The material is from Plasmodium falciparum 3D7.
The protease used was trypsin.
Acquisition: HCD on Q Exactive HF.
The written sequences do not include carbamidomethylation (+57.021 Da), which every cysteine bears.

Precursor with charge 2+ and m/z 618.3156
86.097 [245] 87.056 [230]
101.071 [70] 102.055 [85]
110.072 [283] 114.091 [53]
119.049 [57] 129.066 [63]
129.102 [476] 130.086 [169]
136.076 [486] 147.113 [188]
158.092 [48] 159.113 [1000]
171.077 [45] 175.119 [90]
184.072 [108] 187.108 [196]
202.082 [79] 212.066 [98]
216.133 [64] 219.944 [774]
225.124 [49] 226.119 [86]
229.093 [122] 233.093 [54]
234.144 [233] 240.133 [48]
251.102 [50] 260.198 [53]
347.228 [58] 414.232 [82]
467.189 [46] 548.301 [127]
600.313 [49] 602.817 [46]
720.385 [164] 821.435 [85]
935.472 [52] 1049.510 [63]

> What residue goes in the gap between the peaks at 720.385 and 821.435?
The distance between the peaks is 101.050, which fits the residue mass of threonine (T), 101.048.

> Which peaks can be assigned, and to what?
[(147.113, "y1+ +K"), (234.144, "y2+ +S"), (347.228, "y3+ +I"), (548.301, "y5+ +SN"), (720.385, "y7+ +TA"), (821.435, "y8+ +T"), (935.472, "y9+ +N"), (1049.510, "y10+ +N"), (187.108, "b2+ +SV"), (129.102, "y1-H2O+"), (130.086, "y1-NH3+"), (216.133, "y2-H2O+"), (159.113, "a2+"), (184.072, "int SN-H2O"), (202.082, "int SN"), (229.093, "int NN"), (86.097, "L/I immonium"), (87.056, "N immonium")]

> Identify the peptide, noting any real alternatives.
SVNNTTASNISK (confidence 0.99)

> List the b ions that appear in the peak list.
b2.

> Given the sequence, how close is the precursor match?
The m/z calculates to 618.3149, so the error is +1.1 ppm.

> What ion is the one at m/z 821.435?
m/z 821.435 is y8+: the last 8 residues (TTASNISK), charge 1+.

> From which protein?
Pre-mRNA-processing factor 6, putative (PF3D7_1110200, Q8IIR0), residues 1028 to 1039.